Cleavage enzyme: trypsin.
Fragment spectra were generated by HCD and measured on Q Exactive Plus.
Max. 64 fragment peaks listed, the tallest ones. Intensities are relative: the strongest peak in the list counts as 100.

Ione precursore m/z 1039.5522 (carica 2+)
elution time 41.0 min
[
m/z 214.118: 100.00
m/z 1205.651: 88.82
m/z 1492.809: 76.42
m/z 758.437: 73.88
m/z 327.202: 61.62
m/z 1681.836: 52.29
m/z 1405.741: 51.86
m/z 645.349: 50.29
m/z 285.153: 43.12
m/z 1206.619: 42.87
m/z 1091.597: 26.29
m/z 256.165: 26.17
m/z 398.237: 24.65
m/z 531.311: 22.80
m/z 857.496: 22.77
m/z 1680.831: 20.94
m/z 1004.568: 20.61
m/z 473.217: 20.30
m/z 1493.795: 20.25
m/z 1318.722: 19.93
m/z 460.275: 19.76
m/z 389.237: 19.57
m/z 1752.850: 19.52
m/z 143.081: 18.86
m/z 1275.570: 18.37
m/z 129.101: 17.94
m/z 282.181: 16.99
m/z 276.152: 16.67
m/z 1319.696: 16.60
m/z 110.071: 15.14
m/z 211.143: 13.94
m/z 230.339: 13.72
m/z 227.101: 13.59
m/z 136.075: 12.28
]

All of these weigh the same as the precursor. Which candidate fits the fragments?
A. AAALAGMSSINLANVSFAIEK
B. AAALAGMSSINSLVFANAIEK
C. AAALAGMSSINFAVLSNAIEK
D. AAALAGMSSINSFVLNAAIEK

D
The matched b and y ions number 13 for A, 15 for B, 13 for C and 18 for D.

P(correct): 99%
Peaks accounted for:
214.118,b3
1205.651,y11
1492.809,y14
758.437,y7
327.202,b4
1405.741,y13
645.349,y6
1091.597,y10
256.165,internal AAL
398.237,b5
531.311,y5
857.496,y8
1680.831,y16
1004.568,y9
1318.722,y12
460.275,y4
389.237,y3
143.081,b2
129.101,y1-H2O
276.152,y2